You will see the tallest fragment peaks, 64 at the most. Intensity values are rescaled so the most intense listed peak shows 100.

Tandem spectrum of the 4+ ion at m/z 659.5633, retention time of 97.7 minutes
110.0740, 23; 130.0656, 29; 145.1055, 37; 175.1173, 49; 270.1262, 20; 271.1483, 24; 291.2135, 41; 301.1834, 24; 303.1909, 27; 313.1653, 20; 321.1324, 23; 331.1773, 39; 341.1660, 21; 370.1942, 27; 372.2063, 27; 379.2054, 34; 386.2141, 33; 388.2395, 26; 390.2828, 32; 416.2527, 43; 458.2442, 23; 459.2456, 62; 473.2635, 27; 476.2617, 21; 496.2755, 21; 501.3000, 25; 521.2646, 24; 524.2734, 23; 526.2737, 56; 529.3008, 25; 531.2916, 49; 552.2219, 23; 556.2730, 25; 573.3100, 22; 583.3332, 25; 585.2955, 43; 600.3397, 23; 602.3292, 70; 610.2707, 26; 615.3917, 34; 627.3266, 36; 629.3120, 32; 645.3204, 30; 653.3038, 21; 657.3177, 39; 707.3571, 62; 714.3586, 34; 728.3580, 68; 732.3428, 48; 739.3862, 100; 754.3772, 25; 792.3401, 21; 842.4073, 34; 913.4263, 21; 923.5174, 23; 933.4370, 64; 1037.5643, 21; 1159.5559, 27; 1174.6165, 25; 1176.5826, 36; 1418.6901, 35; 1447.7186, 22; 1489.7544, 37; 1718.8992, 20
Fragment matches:
- y1, 175.12
- a1, 303.19
- b2, 459.25
- b3-H2O, 627.33
- b3, 645.32
- y12 2+, 653.30
- y7, 707.36
- b4-H2O, 714.36
- b4, 732.34
- b6-NH3, 913.43
- y9, 933.44
- y11-NH3, 1159.56
- y11, 1176.58
- y13, 1418.69
- y14, 1489.75
Rank 1: [iTRAQ4plex]-WQWSPTDTAIESRPEPGSAYGR [90%]
Calculated monoisotopic mass: 2634.2585 Da
Intensity explained: 28%
Bond coverage: 10 of 21
Protein's organism: Acidithiobacillus ferrooxidans

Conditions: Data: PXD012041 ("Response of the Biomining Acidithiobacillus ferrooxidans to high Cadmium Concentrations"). The sample originates from Acidithiobacillus ferrooxidans ATCC 53993. Sample details: strain: ATCC 53993; material: cells; itraq mix: control (114), adapted to 100 mM CdSO4 (115), 60 min shock in 75 mM CdSO4 (116). The protein sample was treated with trypsin for digestion. The peptides were measured on TripleTOF 5600.